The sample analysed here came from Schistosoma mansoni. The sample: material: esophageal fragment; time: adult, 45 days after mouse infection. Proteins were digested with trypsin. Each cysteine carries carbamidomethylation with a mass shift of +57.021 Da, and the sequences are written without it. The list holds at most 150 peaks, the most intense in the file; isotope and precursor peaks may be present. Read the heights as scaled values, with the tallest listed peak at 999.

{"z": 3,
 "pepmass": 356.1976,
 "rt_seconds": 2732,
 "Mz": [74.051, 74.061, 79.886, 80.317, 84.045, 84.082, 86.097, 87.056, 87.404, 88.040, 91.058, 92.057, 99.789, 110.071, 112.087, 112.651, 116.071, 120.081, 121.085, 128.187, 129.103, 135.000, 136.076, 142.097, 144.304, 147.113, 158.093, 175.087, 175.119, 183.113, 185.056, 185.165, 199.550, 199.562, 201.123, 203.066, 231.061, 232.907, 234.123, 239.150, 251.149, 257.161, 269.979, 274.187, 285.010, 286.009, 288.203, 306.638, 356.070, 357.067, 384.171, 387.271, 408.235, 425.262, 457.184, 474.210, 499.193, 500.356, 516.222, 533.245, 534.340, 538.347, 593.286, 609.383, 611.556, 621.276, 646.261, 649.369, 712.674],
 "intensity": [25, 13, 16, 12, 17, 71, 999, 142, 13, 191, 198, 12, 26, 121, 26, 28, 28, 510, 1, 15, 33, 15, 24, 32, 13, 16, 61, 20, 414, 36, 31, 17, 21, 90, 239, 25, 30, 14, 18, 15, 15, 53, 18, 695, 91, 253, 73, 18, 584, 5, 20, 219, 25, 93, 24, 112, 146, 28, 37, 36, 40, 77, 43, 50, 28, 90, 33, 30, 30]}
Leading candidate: NFRDFIVR
Reliability: 0.99
Formula: C49H75N15O12
Calculated mass: 1065.5720 Da
Cleavages seen: 5 of 7
From protein: SBF2 domain-containing protein (G4M0L4)
Organism: Schistosoma mansoni
Peak identities:
86.10: L/I immonium
87.06: a1
88.04: D immonium
112.09: R-NH3 immonium
120.08: F immonium
121.09: F immonium 13C
158.09: y1-NH3
175.12: y1
234.12: a2
257.16: y2-NH3
274.19: y2
387.27: y3
516.22: b4-NH3
533.25: b4
534.34: y4
649.37: y5